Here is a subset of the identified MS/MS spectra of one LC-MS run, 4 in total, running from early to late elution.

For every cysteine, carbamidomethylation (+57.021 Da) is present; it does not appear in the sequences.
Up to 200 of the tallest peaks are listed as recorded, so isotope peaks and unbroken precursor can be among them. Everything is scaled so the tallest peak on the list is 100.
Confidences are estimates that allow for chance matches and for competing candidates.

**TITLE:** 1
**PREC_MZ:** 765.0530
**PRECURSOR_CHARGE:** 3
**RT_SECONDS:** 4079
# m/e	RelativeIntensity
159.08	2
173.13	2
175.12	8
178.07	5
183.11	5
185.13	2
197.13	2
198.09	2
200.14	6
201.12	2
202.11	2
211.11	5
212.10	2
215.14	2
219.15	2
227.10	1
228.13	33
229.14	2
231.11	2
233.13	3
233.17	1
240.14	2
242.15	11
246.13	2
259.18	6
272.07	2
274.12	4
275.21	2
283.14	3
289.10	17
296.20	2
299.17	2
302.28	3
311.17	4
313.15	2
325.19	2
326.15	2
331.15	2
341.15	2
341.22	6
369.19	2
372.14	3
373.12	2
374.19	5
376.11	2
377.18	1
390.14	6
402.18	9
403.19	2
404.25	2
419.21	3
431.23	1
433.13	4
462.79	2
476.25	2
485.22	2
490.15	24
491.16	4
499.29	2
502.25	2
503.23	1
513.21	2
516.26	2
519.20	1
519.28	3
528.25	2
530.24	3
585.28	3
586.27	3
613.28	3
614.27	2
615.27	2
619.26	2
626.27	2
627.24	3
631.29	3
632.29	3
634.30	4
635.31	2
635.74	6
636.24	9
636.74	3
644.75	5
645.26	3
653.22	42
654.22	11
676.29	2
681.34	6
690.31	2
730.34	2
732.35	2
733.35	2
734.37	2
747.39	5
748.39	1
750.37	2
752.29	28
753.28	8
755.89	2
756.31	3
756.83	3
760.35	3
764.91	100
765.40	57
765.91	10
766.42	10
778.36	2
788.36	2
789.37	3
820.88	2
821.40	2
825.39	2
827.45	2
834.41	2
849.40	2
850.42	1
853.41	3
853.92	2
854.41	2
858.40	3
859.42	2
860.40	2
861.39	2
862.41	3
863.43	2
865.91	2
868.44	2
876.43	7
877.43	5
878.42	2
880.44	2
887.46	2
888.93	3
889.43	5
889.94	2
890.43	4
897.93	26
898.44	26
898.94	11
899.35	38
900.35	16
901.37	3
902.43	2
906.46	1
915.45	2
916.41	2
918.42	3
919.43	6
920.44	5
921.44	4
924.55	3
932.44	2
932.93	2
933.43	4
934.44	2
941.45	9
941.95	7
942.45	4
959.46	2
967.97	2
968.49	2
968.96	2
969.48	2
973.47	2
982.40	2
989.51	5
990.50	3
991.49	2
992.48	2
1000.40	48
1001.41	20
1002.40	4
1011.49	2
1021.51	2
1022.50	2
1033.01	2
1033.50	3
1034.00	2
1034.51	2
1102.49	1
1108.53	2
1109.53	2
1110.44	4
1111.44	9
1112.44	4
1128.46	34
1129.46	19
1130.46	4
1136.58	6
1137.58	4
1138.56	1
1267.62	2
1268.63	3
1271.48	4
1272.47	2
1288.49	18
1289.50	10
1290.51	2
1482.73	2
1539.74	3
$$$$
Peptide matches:
  LNIASPGTGSQMFIEIDDEKK	99%
Modifications: none
Error: +2.8 ppm
Cleavages seen: 16 of 20
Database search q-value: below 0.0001
Assigned peaks: b2 = 228.13 | y16 2+ = 897.93 | y16 2+ 13C = 898.44 | y16 2+ 13C2 = 898.94 | y17 2+ = 941.45 | y17 2+ 13C = 941.95 | y7 = 876.43 | a2 = 200.14 | b3 = 341.22 | y9 = 1136.58 | b2-NH3 = 211.11 | y8 = 989.51 | y6 = 747.39 | y16-NH3 2+ = 889.43 | y5 = 634.30 | y17 2+ 13C2 = 942.45 | y9 13C = 1137.58 | y19 2+ = 1033.50 | y13 = 1539.74 | y10 13C = 1268.63 | y8 13C = 990.50 | y16-H2O 2+ = 888.93 | y4 = 519.28 | y17-H2O 2+ = 932.44 | b2 13C = 229.14 | y10 = 1267.62 | y2 = 275.21 | y3 = 404.25 | b5 = 499.29 | y16-NH3 2+ 13C = 889.94 | y5 13C = 635.31 | y12-NH3 2+ = 733.35 | internal NIA = 299.17 | y15 2+ = 849.40 | y18-H2O 2+ = 967.97 | y4-NH3 = 502.25 | internal ASPG = 313.15 | y19 2+ 13C2 = 1034.51 | y19 2+ 13C = 1034.00 | y12 = 1482.73 | y6 13C = 748.39

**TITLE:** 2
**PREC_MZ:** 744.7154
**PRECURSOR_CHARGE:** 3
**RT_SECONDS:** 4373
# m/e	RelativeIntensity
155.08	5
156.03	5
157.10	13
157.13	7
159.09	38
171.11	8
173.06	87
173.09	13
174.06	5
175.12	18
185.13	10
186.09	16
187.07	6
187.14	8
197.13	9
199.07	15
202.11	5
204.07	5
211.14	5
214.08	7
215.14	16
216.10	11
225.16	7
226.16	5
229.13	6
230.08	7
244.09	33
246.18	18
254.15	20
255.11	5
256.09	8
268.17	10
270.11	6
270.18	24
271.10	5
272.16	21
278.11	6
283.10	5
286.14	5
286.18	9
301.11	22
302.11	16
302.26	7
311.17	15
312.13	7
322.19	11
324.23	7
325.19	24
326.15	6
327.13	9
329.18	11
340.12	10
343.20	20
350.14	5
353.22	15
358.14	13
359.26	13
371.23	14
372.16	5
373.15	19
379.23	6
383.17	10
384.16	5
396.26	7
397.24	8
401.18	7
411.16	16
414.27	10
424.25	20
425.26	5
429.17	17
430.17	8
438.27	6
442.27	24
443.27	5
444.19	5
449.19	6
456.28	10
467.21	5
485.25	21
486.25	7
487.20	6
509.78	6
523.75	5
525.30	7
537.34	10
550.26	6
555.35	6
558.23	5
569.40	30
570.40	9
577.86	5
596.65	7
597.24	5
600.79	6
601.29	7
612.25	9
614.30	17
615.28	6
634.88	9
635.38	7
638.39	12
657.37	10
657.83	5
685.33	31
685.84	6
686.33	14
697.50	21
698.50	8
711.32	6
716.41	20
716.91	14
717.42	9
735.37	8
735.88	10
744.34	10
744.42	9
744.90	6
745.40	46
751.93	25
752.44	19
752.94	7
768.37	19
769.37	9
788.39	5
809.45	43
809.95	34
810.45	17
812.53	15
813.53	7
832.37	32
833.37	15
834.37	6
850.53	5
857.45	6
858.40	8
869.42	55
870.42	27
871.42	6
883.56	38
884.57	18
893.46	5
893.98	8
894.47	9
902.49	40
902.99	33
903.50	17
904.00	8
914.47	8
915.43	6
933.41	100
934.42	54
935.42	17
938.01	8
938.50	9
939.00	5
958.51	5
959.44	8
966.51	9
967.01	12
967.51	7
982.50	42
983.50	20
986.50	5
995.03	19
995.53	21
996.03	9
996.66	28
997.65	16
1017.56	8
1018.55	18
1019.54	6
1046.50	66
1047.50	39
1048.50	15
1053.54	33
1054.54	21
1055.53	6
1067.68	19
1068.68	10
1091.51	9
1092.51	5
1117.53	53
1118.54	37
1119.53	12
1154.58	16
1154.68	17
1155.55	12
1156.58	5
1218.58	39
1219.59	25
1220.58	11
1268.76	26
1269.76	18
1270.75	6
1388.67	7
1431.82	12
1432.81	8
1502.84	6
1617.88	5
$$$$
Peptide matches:
  DGAGGAWDAYNSALADKPILVK	99%
Modifications: none
Error: +1.0 ppm
Cleavages seen: 17 of 21
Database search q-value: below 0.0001
Assigned peaks: b2 = 173.06 | y15 2+ = 809.45 | y16 2+ = 902.49 | imm. W = 159.09 | y8 = 883.56 | y15 2+ 13C = 809.95 | b3 = 244.09 | y16 2+ 13C = 902.99 | b17 2+ = 832.37 | y5 = 569.40 | y12 = 1268.76 | y14 2+ = 751.93 | b4 = 301.11 | y19 2+ 13C = 995.53 | y6 = 697.50 | internal SAL = 272.16 | internal SALA = 343.20 | y13 2+ = 716.41 | internal SAL-H2O = 254.15 | y19 2+ = 995.03 | y14 2+ 13C = 752.44 | internal AWD = 373.15 | y10 = 1067.68 | y2 = 246.18 | y8 13C = 884.57 | y12 13C = 1269.76 | b6 = 429.17 | y15 2+ 13C2 = 810.45 | internal GAG = 186.09 | b6-H2O = 411.16 | y7 = 812.53 | y13 2+ 13C = 716.91 | y3 = 359.26 | b5 = 358.14 | y13 = 1431.82 | y18 2+ 13C = 967.01 | a3 = 216.10 | b5-H2O = 340.12 | y10 13C = 1068.68 | y13 2+ 13C2 = 717.42 | y5 13C = 570.40 | y12 2+ = 634.88 | y19 2+ 13C2 = 996.03 | y18 2+ = 966.51 | internal GAWD = 430.17 | y6 13C = 698.50 | y13 13C = 1432.81 | y16-NH3 2+ = 893.98 | y18 2+ 13C2 = 967.51 | y14 2+ 13C2 = 752.94 | a6 = 401.18 | internal PIL = 324.23 | y7 13C = 813.53 | y12 2+ 13C = 635.38 | y15 = 1617.88 | internal AWDA = 444.19 | b4-H2O = 283.10 | y11 2+ = 577.86 | b2 13C = 174.06 | internal DAY = 350.14 | b7-H2O = 597.24

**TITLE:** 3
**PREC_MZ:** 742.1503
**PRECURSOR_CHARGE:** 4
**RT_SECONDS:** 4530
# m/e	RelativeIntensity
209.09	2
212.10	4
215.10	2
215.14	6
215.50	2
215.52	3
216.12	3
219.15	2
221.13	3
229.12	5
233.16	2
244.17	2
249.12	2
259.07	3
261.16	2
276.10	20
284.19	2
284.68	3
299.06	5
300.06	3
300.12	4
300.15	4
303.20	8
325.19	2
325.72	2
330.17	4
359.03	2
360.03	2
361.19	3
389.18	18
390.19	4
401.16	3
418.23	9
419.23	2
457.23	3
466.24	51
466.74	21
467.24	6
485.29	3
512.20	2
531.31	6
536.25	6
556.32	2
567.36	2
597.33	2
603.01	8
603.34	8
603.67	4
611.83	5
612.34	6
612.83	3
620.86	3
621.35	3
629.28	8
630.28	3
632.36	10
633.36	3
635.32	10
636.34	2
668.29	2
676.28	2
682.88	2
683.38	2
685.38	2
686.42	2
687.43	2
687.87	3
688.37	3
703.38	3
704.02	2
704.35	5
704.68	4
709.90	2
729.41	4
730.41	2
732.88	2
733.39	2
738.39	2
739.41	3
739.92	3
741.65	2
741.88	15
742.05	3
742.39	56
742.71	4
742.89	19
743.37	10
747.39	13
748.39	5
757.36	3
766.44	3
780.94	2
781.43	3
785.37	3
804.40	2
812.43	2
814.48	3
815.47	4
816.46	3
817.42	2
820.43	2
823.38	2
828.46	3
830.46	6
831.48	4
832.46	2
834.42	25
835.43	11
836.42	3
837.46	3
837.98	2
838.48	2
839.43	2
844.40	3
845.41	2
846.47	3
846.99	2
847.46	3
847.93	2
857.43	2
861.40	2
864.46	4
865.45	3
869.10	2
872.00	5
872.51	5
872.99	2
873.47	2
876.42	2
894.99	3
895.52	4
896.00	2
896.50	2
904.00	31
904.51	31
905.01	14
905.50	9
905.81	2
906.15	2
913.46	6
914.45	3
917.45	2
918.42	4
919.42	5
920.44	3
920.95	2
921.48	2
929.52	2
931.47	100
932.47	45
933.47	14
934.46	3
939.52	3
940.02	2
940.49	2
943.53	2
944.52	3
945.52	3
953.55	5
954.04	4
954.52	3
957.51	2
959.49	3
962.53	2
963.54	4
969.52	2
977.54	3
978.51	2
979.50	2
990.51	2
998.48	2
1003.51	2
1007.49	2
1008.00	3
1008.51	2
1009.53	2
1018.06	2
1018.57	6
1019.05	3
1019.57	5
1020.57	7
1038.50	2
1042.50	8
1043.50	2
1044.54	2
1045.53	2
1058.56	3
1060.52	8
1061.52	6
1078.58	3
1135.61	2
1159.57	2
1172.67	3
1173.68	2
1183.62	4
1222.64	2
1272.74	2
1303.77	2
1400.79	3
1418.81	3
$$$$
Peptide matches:
  M(+15.99)QIFVKTLTGKTITLDVEPSDTIDGVK	99%
Modifications: oxidation on M1
Error: -0.3 ppm
Cleavages seen: 18 of 26
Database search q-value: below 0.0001
Assigned peaks: y9 = 931.47 | y9 2+ = 466.24 | y9 13C = 932.47 | b16 2+ = 904.00 | b16 2+ 13C = 904.51 | y8 = 834.42 | y9 2+ 13C = 466.74 | b2 = 276.10 | b3 = 389.18 | y9 13C2 = 933.47 | b16 2+ 13C2 = 905.01 | y7 = 747.39 | y8 13C = 835.43 | y6 = 632.36 | b5 = 635.32 | y4 = 418.23 | b16 2+ 13C3 = 905.50 | internal PSDTID = 629.28 | y3 = 303.20 | y10 = 1060.52 | y10-H2O = 1042.50 | b16 3+ = 603.01 | b16 3+ 13C = 603.34 | internal TL = 215.14 | b4 = 536.25 | y9-H2O = 913.46 | y10 13C = 1061.52 | y9 2+ 13C2 = 467.24 | y5 = 531.31 | b17 2+ = 953.55 | y7 13C = 748.39 | internal LD = 229.12 | b16 3+ 13C2 = 603.67 | b7 = 864.46 | internal TLD = 330.17 | b17 2+ 13C = 954.04 | internal PSD = 300.12 | b3 13C = 390.19 | b2-CH4SO = 212.10 | b8 = 977.54 | internal PSDTID 13C = 630.28 | b2-NH3 = 259.07 | b16-H2O 2+ = 894.99 | b17-H2O 2+ = 944.52 | internal PSDT = 401.16 | y8 13C2 = 836.42 | y6 13C = 633.36 | y9-H2O 2+ = 457.23 | a3 = 361.19 | b14-NH3 2+ = 781.43 | internal IF = 261.16 | internal DV = 215.10 | internal IF-CO = 233.16 | b3-CH4SO = 325.19 | b12 2+ = 682.88 | b15-NH3 2+ 13C = 838.48 | y10-H2O 13C = 1043.50 | b12 2+ 13C = 683.38 | y11 = 1159.57 | b14-H2O 2+ = 780.94 | b22 3+ = 812.43 | b10 = 1135.61 | b15-NH3 2+ = 837.98 | b26 3+ = 940.49 | b18-NH3 2+ = 1009.53 | y4 13C = 419.23 | b18 2+ = 1018.06

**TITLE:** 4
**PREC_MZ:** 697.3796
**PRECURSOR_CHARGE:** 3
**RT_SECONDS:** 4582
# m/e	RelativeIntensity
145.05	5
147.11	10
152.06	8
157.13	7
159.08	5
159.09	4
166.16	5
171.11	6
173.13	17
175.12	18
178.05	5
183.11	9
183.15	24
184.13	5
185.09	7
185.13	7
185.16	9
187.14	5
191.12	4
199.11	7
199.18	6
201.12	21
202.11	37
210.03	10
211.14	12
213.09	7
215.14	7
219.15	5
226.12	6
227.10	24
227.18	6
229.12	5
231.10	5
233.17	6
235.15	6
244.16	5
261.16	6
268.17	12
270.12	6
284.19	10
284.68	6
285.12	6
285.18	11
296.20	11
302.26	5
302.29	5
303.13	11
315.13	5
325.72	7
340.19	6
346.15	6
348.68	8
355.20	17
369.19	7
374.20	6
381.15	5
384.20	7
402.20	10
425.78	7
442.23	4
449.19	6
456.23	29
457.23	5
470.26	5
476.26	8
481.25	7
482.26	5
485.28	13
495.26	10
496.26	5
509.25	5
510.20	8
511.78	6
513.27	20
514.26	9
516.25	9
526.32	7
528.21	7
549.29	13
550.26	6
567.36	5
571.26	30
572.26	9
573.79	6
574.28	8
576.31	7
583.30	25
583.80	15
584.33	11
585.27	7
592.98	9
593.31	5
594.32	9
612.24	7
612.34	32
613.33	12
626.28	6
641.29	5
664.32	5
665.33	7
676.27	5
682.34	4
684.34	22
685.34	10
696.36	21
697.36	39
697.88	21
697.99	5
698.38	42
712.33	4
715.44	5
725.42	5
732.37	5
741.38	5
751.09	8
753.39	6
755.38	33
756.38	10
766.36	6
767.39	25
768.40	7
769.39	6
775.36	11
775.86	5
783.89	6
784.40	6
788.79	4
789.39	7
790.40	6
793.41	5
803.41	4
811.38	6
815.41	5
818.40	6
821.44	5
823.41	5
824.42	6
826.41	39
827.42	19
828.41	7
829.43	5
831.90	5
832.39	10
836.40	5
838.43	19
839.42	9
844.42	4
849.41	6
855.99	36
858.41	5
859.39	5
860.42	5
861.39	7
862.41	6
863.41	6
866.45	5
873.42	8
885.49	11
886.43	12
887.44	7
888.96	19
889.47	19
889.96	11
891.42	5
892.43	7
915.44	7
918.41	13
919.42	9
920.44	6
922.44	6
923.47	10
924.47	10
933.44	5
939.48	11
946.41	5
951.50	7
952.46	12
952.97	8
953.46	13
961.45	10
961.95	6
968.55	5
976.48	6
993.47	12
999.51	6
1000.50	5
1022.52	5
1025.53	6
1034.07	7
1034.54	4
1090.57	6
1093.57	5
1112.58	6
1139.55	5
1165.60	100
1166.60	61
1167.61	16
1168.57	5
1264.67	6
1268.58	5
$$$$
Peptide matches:
  ISIPLGSSAVPEIAAIDGSHR	99%
Modifications: none
Error: +0.1 ppm
Cleavages seen: 12 of 20
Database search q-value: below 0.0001
Assigned peaks: y11 = 1165.60 | y11 13C = 1166.60 | y8 = 826.41 | y7 = 755.38 | y5 = 571.26 | y4 = 456.23 | y11 2+ = 583.30 | y6 = 684.34 | b2 = 201.12 | internal PLGSSA = 513.27 | y18 2+ = 888.96 | y8 13C = 827.42 | y1 = 175.12 | a2 = 173.13 | y11 13C2 = 1167.61 | y11 2+ 13C = 583.80 | internal PLG = 268.17 | b3-H2O = 296.20 | internal GSSA = 303.13 | y7 13C = 756.38 | y6 13C = 685.34 | y18 3+ = 592.98 | b2-H2O = 183.11 | y5 13C = 572.26 | y7-H2O 2+ = 369.19 | internal PEI = 340.19 | y16 2+ = 783.89 | y12 = 1264.67 | internal PEIAA = 482.26 | y18 3+ 13C = 593.31 | y9 2+ = 470.26 | y4 13C = 457.23 | internal PLGSS = 442.23

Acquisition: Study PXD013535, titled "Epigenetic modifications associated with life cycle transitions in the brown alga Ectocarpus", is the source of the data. The biological source of the sample is Ectocarpus siliculosus. Protease: trypsin. Precursors were fragmented using HCD; instrument: Q Exactive HF-X.